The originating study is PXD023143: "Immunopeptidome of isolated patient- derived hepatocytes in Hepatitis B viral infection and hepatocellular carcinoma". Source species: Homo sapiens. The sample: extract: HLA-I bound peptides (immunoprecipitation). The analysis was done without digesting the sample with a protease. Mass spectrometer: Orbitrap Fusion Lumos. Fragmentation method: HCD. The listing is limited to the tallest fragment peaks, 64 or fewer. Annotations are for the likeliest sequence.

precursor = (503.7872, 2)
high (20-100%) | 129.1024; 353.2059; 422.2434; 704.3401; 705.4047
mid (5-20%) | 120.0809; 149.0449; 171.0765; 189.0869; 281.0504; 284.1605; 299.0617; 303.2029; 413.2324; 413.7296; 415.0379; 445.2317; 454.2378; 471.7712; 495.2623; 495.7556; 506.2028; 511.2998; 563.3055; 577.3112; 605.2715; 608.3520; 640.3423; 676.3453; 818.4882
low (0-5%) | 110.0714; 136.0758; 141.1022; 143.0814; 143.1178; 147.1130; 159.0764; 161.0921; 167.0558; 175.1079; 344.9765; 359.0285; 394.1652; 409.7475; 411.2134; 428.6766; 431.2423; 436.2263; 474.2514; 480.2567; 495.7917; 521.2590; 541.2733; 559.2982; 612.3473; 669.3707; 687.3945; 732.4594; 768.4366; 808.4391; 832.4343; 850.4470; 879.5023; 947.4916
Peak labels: 147.1130 is y1 +K, 511.2998 is y4 +HVQ, 608.3520 is y5 +P, 705.4047 is y6 +P, 353.2059 is y6^2, 818.4882 is y7 +I, 409.7475 is y7^2, 189.0869 is b2 +ST, 129.1024 is y1-H2O, 171.0765 is b2-H2O, 284.1605 is b3-H2O, 161.0921 is a2, 431.2423 is int PPHV, 559.2982 is int PPHVQ, 110.0714 is immonium H
Match: STIPPHVQK
Confidence in the match: 0.99
Mods: none
Monoisotopic mass: 1005.5607 Da
Intensity explained: 43%
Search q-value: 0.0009
From protein: TGF-beta receptor type-2 (TGFBR2, P37173)
Observed mass: 1005.560 Da